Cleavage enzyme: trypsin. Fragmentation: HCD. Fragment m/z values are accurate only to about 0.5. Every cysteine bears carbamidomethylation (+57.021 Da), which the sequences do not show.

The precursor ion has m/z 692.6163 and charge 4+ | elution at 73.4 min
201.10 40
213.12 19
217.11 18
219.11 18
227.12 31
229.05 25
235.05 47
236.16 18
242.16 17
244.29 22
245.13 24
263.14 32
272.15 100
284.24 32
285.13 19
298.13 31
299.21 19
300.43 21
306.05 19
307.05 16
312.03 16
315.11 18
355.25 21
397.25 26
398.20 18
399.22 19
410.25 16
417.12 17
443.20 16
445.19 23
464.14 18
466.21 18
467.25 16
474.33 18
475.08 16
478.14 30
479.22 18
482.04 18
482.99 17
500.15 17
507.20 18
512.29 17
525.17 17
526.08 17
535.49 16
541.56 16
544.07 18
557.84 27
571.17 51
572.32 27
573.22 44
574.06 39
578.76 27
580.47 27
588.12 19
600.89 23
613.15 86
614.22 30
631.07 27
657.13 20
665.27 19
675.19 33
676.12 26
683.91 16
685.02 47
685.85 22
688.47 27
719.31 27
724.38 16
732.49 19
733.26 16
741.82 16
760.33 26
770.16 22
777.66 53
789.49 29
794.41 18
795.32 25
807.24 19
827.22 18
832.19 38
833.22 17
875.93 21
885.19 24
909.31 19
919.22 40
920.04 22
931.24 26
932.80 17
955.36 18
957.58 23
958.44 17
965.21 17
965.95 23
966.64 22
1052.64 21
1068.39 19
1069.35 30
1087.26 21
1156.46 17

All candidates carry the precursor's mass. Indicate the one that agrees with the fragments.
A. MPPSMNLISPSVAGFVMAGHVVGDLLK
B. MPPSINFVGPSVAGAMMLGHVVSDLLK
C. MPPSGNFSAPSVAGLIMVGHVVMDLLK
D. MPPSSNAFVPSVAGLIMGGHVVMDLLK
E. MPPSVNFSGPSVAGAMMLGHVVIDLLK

Candidate D: MPPSSNAFVPSVAGLIMGGHVVMDLLK. Compare the matched b and y ions: 7 for A, 3 for B, 3 for C, 16 for D and 6 for E.

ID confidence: confident
Assigned peaks: a2 (201.10), b2 (229.05), a3 (298.13), b5-H2O (482.04), b5 (500.15), y18^3+ (613.15), b7 (685.02), b7 13C (685.85), y14^2+ (741.82), y15^2+ (777.66), b8 (832.19), b8 13C (833.22), y18^2+ (919.22), b9 (931.24), y10 (1068.39)